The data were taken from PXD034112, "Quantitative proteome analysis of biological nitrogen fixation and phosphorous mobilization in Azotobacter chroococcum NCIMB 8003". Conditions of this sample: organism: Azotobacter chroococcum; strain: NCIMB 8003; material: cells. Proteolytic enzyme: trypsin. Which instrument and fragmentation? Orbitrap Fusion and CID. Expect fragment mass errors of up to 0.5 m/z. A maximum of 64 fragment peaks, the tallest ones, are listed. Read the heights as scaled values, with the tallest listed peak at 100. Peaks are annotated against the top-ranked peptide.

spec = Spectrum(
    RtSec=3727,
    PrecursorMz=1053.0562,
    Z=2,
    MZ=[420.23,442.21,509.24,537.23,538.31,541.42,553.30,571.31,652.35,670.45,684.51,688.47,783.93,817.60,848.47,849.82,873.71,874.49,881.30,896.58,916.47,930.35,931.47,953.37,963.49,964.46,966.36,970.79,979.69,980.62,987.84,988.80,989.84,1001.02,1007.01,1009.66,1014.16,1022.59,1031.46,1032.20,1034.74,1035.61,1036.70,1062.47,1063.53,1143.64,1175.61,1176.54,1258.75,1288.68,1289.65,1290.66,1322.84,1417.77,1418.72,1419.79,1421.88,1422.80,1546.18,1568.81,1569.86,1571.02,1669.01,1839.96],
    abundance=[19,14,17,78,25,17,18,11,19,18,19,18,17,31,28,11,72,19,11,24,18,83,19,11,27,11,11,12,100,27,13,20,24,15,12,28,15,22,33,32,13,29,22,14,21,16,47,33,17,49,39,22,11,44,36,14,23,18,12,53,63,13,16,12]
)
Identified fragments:
y6	688.47
y7	817.60
y14	1568.81
y17	1839.96
b6	537.23
b9	848.47
b10	963.49
b11	1062.47
b12	1175.61
b13	1288.68
b14	1417.77
b17^2	873.71
b19^2	979.69
y6-H2O	670.45
b5-H2O	420.23
a6	509.24
b18^2 or y8	930.35
b6 iso1	538.31
b10 iso1	964.46
b12 iso1	1176.54
b13 iso1	1289.65
b14 iso1	1418.72
y14 iso1	1569.86
Interpretation: AGHGDVPVDDVIIEKAEIVE
Chance of being right: 99%
Explained intensity: 55% | Backbone bonds with an ion: 10 of 19 | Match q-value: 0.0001 | Observed mass: 2104.098 Da | Order taken from the database: A1-H3, G4-V6, P7-D9, K15-E17, I18-V19